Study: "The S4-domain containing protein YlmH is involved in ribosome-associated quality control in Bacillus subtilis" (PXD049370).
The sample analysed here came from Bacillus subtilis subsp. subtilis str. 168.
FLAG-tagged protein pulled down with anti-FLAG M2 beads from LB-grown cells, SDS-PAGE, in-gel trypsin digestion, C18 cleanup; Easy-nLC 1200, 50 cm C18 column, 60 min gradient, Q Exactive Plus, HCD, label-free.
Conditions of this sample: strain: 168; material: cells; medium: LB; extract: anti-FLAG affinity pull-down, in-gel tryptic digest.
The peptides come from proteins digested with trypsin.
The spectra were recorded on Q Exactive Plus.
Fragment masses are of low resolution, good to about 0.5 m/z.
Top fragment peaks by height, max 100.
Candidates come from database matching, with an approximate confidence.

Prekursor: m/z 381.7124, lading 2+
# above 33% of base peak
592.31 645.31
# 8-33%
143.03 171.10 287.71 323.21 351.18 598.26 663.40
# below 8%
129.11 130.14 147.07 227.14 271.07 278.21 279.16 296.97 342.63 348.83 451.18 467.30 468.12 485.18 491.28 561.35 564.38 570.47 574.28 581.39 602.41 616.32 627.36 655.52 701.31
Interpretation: VATNVMK (very likely, 95%)
PTMs: none
Formula: C32H59N9O10S
Monoisotopic mass: 761.4106 Da
Share of listed intensity explained: 82%
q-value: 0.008
Source protein: Methyl-accepting chemotaxis protein TlpC (tlpC, P39209)
Measured neutral mass: 761.410 Da
Residues the ladder does not order: N4-V5
Assignments:
* 129.11 = y1-H2O
* 143.03 = a2
* 147.07 = y1
* 171.10 = b2
* 278.21 = y2
* 287.71 = y5-H2O^2+
* 323.21 = y6-H2O^2+
* 467.30 = b5-H2O
* 491.28 = y4
* 574.28 = y5-H2O
* 592.31 = y5
* 598.26 = b6-H2O
* 616.32 = b6
* 645.31 = y6-H2O
* 663.40 = y6